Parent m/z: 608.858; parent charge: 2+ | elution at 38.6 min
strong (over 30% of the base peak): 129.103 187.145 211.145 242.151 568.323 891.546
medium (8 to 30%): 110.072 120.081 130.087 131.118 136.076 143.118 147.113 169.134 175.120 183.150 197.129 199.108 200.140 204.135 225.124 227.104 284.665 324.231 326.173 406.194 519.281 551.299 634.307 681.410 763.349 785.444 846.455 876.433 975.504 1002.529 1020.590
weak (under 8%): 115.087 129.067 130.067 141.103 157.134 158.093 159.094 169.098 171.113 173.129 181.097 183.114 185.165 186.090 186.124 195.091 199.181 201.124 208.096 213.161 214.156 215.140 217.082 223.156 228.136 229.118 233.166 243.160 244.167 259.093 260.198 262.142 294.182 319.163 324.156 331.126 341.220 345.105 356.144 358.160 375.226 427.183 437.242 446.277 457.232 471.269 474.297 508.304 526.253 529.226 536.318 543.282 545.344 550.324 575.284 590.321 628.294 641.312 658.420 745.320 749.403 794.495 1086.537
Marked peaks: y1 +R 175.12, y5 471.27, y6 +P 568.32, y6++ 284.67, y7 +I 681.41, y8 +L 794.50, y9 +P 891.55, y9++ 446.28, y10 +E 1020.59, b2 +VP 197.13, b3 +E 326.17, y1-NH3 158.09, y6-NH3 551.30, y11-H2O++ 550.32, a2 169.13, internal-PEP 324.16, internal-PLI 324.23, internal-PEPL 437.24
Peptide matches:
* VPEPLIPPAGAR, 0.99
Modified residues: none
Formula: C56H93N15O15
Calculated mass: 1215.6976 Da
Backbone bonds with an ion: 7 of 11
Measured neutral mass: 1215.701 Da
Order taken from the database: V1-P2, P8-A11

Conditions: The protein sample was treated with trypsin for digestion. Peptide fragmentation: HCD.